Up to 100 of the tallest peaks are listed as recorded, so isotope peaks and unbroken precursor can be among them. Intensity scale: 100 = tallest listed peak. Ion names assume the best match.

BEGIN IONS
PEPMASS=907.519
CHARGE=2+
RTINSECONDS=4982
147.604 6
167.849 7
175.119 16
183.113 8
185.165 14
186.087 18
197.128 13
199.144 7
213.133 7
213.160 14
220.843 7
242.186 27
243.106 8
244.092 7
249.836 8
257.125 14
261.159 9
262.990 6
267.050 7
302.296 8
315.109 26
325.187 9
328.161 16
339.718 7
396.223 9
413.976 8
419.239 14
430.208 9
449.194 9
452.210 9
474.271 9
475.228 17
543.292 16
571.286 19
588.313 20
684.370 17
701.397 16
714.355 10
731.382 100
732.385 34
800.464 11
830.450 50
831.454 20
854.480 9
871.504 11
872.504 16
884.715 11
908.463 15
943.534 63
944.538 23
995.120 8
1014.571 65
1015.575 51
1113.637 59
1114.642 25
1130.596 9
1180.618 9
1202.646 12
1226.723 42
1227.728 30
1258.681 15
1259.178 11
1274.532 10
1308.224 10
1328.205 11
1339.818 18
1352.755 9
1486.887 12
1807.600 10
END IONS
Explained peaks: y1 at 175.119, internal-LV-CO at 185.165, b2 at 186.087, internal-VP at 197.128, internal-LV at 213.160, b3 at 257.125, internal-FL at 261.159, b4 at 328.161, y3 at 419.239, b5 at 475.228, b6-NH3 at 571.286, b6 at 588.313, b7-NH3 at 684.370, b7 at 701.397, y6-NH3 at 714.355, y6 at 731.382, y6 M+1 at 732.385, b8 at 800.464, y7 at 830.450, y7 M+1 at 831.454, b9-NH3 at 854.480, b9 at 871.504, y8 at 943.534, y8 M+1 at 944.538, y9 at 1014.571, y9 M+1 at 1015.575, y10 at 1113.637, y10 M+1 at 1114.642, y11 at 1226.723, y11 M+1 at 1227.728, y12 at 1339.818, y13 at 1486.887
Shortlist:
1) NAAAFLLVALVPSQPFR (confidence 99%)
Share of listed intensity explained: 69%
Bond coverage: 12 of 16
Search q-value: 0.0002
From protein: Ubiquitin carboxyl-terminal hydrolase puf (puf, Q9VC56)
Order taken from the database: N1-A2, P12-Q14, P15-F16

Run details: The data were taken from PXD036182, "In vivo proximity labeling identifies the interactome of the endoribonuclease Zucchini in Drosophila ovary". The origin of the sample is Drosophila melanogaster. Peptides were produced with trypsin as the protease. Recorded with HCD fragmentation (instrument: Orbitrap Eclipse).